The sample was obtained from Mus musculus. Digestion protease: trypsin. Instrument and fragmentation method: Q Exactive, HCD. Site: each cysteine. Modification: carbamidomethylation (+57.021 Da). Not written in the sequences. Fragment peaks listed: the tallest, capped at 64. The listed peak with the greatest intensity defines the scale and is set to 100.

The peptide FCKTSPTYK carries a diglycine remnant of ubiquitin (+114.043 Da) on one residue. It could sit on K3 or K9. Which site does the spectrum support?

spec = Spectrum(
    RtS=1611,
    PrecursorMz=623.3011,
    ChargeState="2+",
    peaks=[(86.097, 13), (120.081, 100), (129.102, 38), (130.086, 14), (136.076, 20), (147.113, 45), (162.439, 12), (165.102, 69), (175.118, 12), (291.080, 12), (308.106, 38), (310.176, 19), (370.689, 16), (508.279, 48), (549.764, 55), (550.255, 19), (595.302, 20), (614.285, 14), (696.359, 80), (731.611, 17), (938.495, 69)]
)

Compatible with y1 at 147.113, y4 at 508.279 and y6 at 696.359: K3. Not compatible: K9. The modification is located at K3, i.e. FCK[+114.0429]TSPTYK.

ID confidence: high
Annotation: 120.08 [immonium F], 129.10 [y1-H2O], 130.09 [y1-NH3], 136.08 [immonium Y], 147.11 [y1], 308.11 [b2], 310.18 [y2], 508.28 [y4], 549.76 [y8(2+)], 550.26 [b3], 595.30 [y5], 614.29 [precursor-H2O(2+)], 696.36 [y6], 938.50 [y7]